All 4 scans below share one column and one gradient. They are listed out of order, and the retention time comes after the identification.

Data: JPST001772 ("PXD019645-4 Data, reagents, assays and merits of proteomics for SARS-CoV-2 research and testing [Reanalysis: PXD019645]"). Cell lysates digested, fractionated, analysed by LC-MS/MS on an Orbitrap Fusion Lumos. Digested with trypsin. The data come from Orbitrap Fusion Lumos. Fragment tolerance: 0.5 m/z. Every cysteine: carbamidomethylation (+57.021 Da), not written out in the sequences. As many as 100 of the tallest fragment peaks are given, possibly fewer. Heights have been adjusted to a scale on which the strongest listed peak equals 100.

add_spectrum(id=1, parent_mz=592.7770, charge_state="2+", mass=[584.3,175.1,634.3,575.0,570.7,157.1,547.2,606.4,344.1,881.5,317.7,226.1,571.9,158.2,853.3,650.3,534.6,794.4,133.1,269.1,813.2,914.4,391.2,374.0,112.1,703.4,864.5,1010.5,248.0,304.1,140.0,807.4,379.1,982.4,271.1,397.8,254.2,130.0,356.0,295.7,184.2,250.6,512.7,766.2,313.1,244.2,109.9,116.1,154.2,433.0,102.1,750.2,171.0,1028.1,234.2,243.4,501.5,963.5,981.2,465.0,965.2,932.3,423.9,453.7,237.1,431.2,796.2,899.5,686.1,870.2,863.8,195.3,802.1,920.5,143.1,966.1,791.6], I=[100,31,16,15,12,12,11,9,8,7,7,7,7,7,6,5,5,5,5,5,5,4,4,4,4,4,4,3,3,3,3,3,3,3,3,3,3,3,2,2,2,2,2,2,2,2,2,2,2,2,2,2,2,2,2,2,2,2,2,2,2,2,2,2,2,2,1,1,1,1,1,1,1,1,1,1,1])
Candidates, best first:
1) RNTYVCSER [0.99]
Explained peaks:
157.1 → y1-H2O
175.1 → y1
254.2 → b2-NH3
271.1 → b2
304.1 → y2
391.2 → y3
584.3 → prec-H2O++
606.4 → a5
634.3 → b5
650.3 → y5
794.4 → b6
864.5 → b7-NH3
881.5 → b7
914.4 → y7
982.4 → a8
Retention time: 3.0 min

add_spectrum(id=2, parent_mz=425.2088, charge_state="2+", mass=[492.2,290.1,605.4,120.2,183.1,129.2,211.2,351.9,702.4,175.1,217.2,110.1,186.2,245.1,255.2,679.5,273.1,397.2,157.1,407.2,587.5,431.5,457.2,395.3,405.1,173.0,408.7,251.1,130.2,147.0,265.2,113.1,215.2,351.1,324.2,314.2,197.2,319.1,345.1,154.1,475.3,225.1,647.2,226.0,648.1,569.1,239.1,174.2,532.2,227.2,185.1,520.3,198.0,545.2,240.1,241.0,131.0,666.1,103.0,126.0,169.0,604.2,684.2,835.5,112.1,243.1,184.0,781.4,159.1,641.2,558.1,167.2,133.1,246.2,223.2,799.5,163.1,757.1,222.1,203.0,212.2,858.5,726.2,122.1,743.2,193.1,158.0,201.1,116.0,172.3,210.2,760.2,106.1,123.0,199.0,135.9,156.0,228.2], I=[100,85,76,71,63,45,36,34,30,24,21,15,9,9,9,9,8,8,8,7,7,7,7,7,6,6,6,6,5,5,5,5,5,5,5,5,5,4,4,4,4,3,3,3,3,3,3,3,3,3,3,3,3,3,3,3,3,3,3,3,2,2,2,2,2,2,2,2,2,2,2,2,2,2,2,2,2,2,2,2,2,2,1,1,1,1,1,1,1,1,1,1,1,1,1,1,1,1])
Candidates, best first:
1) FPISDDR [0.99]
Explained peaks:
157.1 → y1-H2O
175.1 → y1
217.2 → a2
245.1 → b2
273.1 → y2-NH3
290.1 → y2
351.9 → y6++
405.1 → y3
492.2 → y4
532.2 → a5
605.4 → y5
702.4 → y6
Retention time: 6.6 min

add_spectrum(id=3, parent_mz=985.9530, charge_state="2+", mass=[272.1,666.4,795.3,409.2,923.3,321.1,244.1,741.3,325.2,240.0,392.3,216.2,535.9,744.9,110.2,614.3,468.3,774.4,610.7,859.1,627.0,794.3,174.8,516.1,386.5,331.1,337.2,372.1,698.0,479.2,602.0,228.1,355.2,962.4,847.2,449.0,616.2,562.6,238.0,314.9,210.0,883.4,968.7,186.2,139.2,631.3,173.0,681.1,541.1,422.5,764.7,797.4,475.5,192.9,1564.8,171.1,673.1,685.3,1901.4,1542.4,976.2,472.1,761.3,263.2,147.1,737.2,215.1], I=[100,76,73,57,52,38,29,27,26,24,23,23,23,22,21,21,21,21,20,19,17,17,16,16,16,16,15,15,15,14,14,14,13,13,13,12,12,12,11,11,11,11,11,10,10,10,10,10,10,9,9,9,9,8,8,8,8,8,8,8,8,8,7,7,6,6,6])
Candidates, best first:
1) NEQGSTCASLQESAVHPR [0.99]
Explained peaks:
244.1 → b2
272.1 → y2
372.1 → b3
409.2 → y3
516.1 → b5
666.4 → y6
795.3 → y7
923.3 → y8
Retention time: 5.4 min

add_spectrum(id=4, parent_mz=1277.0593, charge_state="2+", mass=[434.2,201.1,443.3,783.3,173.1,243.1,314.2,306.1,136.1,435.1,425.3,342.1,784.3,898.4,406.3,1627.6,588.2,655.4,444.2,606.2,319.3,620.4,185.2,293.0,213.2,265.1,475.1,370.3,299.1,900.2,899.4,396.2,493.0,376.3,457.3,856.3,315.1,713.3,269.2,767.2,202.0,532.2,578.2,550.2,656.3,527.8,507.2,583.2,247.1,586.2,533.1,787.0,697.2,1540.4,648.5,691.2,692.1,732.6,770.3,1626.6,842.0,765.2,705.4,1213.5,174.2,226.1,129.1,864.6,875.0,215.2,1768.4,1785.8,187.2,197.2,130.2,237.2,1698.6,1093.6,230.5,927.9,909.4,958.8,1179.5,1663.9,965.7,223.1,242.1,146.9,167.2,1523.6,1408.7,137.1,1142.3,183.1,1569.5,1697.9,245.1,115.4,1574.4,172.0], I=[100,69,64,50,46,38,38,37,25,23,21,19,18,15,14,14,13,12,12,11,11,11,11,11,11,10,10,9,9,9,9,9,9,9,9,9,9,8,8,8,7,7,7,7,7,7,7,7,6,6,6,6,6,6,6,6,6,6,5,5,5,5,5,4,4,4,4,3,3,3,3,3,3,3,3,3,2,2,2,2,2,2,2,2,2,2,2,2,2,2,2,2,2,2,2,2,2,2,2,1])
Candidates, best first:
1) TVIEYYSASNGEPDEDAYDMRK [0.99]
Explained peaks:
129.1 → y1-H2O
136.1 → Imm-Y
173.1 → a2
183.1 → b2-H2O
201.1 → b2
314.2 → b3
425.3 → b4-H2O
434.2 → y3
435.1 → y3 isotope
443.3 → b4
444.2 → b4 isotope
532.2 → y4-NH3
578.2 → a5
588.2 → b5-H2O
606.2 → b5
713.3 → y12++
770.3 → y13++
783.3 → y6
784.3 → y6 isotope
856.3 → b7
898.4 → y7
909.4 → b8-H2O
1626.6 → y14
1627.6 → a15
Retention time: 9.3 min